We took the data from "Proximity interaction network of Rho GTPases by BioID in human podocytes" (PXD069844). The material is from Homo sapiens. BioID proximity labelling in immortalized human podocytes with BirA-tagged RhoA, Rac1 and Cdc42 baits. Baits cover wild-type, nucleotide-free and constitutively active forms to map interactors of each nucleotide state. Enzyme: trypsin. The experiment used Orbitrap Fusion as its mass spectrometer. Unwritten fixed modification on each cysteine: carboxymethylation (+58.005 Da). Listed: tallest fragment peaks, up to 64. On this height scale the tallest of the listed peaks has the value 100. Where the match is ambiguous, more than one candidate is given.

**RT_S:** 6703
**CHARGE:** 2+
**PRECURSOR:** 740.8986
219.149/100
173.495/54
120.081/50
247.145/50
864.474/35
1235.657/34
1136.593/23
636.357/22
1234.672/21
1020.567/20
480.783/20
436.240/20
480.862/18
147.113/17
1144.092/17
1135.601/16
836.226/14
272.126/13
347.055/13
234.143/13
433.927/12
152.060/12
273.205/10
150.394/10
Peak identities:
147.113 y1
234.143 y2
436.240 y4
636.357 y6
864.474 y8
1020.567 y10
1135.601 y11
1234.672 y12
247.145 b2
219.149 a2
272.126 VDG internal
120.081 immonium F
Proposed peptide: FVVDGVEVSITTSK - 99%
Molecular formula: C66H109N15O23
Precursor error: +0.4 ppm
Explained intensity: 61%
Cleavages seen: 8 of 13
Source protein: Serine/threonine-protein kinase 10 (STK10, O94804)
Precursor neutral mass: 1479.783 Da
Residues whose order the peaks leave open: F1-V2, G5-V6, E7-V8, S9-I10